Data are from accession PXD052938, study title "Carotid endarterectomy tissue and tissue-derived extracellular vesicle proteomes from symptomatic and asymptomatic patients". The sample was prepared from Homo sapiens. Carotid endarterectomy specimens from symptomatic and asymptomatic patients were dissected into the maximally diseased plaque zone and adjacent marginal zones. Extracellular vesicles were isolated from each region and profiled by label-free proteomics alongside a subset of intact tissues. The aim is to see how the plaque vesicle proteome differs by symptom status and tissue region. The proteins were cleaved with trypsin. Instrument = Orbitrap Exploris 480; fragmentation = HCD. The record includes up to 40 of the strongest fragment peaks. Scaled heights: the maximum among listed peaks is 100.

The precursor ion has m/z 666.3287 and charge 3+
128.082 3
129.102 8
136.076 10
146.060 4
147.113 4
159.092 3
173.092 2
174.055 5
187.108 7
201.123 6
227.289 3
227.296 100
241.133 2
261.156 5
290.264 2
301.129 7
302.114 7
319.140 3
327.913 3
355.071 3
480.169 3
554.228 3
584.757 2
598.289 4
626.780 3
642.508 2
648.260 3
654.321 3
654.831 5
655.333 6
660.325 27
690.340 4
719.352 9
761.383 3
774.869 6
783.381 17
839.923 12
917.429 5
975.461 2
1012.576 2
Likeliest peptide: QW(kyn)LQEIDRYASENVNK
Chance of being right: 0.90
Alternatives: none
PTMs: oxidation to kynurenine on W2; Chemical formula: C86H133N25O30; Calculated monoisotopic mass: 1995.9650 Da; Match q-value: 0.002; Order not shown by the fragments: Q1-W2, R8-Y9, S11-V14
Annotated peaks:
128.082 3 unknown
129.102 8 y1-H2O
136.076 10 Y immonium
146.060 4 unknown
147.113 4 y1
159.092 3 W immonium
173.092 2 unknown
174.055 5 unknown
187.108 7 unknown
201.123 6 unknown
227.289 3 unknown
227.296 100 unknown
241.133 2 unknown
261.156 5 y2
290.264 2 unknown
301.129 7 b2-H2O
302.114 7 b2-NH3
319.140 3 b2
327.913 3 unknown
355.071 3 unknown
480.169 3 unknown
554.228 3 unknown
584.757 2 unknown
598.289 4 y10++
626.780 3 unknown
642.508 2 unknown
648.260 3 unknown
654.321 3 b10++
654.831 5 y11++
655.333 6 y11++ isotope
660.325 27 precursor-H2O+++
690.340 4 y6
719.352 9 y12++
761.383 3 y7
774.869 6 y13-NH3++
783.381 17 y13++
839.923 12 y14++
917.429 5 b7
975.461 2 unknown
1012.576 2 unknown